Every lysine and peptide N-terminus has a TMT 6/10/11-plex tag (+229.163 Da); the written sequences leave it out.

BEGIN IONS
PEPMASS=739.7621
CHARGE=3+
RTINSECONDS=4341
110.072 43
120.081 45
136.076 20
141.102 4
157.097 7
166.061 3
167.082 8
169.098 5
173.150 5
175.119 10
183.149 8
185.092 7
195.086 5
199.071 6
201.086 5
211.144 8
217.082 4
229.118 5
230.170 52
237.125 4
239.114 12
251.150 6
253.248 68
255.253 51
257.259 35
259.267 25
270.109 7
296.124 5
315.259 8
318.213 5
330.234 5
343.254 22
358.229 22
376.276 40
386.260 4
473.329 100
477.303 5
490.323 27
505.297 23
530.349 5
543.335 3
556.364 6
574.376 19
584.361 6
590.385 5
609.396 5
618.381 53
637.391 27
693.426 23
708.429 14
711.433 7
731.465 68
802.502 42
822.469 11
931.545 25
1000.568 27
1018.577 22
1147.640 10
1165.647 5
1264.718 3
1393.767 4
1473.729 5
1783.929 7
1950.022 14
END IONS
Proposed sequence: QFLLAESFVEIHTPK
Reliability: very strong, 99%
Elemental formula: C99[13C]8H167N21[15N]2O27
Theoretical neutral mass: 2216.2611 Da
Explained intensity: 61%
Backbone bonds with an ion: 14 of 14
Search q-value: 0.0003
Observed mass: 2216.264 Da
Order taken from the database: none
Ions assigned:
mz,ion
473.329,y2
731.465,b4
618.381,b3
230.170,intact tag
120.081,F immonium
110.072,H immonium
802.502,b5
376.276,y1
1000.568,b7-H2O
931.545,b6
693.426,y4-H2O
505.297,b2
358.229,b1
1018.577,b7
574.376,y3
239.114,internal-HT
1147.640,b8-H2O
711.433,y4
199.071,internal-ES-H2O
251.150,internal-IH
556.364,y3-H2O
330.234,a1
590.385,a3
229.118,internal-VE
201.086,internal-AE
477.303,a2
1165.647,b8
217.082,internal-ES
1393.767,b10
1264.718,b9
Probable co-eluting peptide: IFFANQTYLPSETPAPLVHYREEELNNLR, charge 5, m/z 738.99; its peaks: y1 175.119, b2 490.323, b3 637.391, b4 708.429, b5 822.469, y16 1950.022

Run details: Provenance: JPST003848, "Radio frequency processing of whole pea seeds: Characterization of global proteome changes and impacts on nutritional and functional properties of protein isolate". Organism of origin: Lathyrus oleraceus subsp. oleraceus. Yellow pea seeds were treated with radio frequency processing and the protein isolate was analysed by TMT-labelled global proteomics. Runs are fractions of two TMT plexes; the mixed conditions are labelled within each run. Digested with trypsin. Acquisition was done on Q Exactive.